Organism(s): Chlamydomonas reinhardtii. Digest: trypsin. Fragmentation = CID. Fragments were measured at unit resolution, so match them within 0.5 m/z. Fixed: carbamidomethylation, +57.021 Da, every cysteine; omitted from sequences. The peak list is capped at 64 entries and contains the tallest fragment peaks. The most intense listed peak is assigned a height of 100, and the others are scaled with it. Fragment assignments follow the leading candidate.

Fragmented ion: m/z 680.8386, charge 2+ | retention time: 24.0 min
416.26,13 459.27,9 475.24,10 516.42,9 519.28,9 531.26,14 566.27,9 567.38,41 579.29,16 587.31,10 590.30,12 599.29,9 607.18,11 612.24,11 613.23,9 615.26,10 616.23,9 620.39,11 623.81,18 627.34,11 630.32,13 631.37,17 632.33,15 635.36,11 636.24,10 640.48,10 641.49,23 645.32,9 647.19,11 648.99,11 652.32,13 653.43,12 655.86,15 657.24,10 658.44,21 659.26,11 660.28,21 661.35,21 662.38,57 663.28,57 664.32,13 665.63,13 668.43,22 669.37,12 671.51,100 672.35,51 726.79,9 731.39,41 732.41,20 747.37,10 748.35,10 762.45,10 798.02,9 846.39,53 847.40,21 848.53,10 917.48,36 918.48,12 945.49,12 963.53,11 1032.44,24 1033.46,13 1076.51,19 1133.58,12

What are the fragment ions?
416.26 = y3 +LKR, 531.26 = y4 +D, 660.28 = y5 +E, 731.39 = y6 +A, 846.39 = y7 +D, 917.48 = y8 +A, 459.27 = y8^2, 1032.44 = y9 +D, 1133.58 = y10 +T, 567.38 = y10^2, 623.81 = y11^2 +L, 652.32 = y12^2 +G, 630.32 = b7, 612.24 = b7-H2O, 671.51 = precursor-H2O^2, 732.41 = y6 M+1, 847.40 = y7 M+1, 918.48 = y8 M+1, 1033.46 = y9 M+1

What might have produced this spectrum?
GGLTDADAEDLKR - 99%

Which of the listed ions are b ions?
b7.